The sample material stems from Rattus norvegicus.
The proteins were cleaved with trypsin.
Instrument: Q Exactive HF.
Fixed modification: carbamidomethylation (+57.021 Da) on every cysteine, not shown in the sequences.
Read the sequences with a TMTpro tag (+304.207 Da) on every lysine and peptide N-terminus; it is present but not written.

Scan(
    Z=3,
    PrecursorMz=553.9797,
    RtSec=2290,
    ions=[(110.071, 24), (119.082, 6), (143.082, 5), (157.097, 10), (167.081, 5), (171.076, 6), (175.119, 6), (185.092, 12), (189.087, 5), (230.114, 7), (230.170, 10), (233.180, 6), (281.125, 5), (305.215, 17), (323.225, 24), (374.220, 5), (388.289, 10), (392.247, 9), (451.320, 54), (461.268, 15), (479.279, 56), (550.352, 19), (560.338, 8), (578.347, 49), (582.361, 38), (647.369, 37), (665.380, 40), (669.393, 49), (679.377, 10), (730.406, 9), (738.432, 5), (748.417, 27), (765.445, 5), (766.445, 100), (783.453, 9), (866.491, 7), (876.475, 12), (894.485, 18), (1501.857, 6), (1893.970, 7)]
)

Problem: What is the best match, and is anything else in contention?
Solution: {"SSVSTQPSMK": 0.99}

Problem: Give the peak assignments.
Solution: 157.097 [int PS-28], 167.081 [int PS-18], 171.076 [int ST-18], 185.092 [int PS], 189.087 [int ST], 230.114 [int TQ], 305.215 [intact tag], 392.247 [b1], 451.320 [y1], 461.268 [b2-18], 479.279 [b2], 550.352 [a3], 560.338 [b3-18], 578.347 [b3], 582.361 [y2], 647.369 [b4-18], 665.380 [b4], 669.393 [y3], 748.417 [b5-18], 766.445 [y4], 866.491 [a6], 876.475 [b6-18], 894.485 [b6]

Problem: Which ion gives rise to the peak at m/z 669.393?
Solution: m/z 669.393, ion y3, the last 3 residues (SMK), charge 1+.

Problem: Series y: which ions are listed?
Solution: y1, y2, y3 and y4.